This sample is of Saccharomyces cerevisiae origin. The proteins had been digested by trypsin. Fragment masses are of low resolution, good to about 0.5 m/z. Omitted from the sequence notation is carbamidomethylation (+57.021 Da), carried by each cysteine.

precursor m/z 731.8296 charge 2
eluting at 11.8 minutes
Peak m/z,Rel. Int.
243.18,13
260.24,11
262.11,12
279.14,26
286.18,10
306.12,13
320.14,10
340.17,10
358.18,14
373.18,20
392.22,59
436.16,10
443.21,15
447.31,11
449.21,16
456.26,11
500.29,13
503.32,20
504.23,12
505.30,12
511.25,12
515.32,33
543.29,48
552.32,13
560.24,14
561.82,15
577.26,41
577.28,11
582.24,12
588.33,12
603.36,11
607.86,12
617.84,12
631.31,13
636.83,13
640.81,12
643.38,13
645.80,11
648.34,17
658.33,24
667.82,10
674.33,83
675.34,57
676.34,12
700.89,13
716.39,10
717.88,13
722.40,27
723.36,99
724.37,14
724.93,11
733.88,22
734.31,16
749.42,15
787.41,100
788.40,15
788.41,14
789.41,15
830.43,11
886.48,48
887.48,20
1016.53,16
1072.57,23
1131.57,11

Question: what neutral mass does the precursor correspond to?
1461.645 Da, the result of (m/z minus 1.00728) times 2.

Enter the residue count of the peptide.
13 residues long.

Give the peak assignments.
787.41 y7
674.33 y6
543.29 y5
886.48 y8
577.26 b5
658.33 b6-H2O or y12++
887.48 y8 isotope
648.34 a6
788.40 y7 isotope
560.24 b5-NH3
306.12 a3
456.26 y4

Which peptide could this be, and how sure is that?
1) FGENEVIMSDHGK (prob. 0.90)

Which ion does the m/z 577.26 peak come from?
m/z 577.26 = b5; the first 5 residues (FGENE), charge 1+.

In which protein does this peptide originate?
Transcriptional activator/repressor GIS1 (GIS1, Q03833), residues 814 to 826.

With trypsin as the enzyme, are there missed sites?
It has none.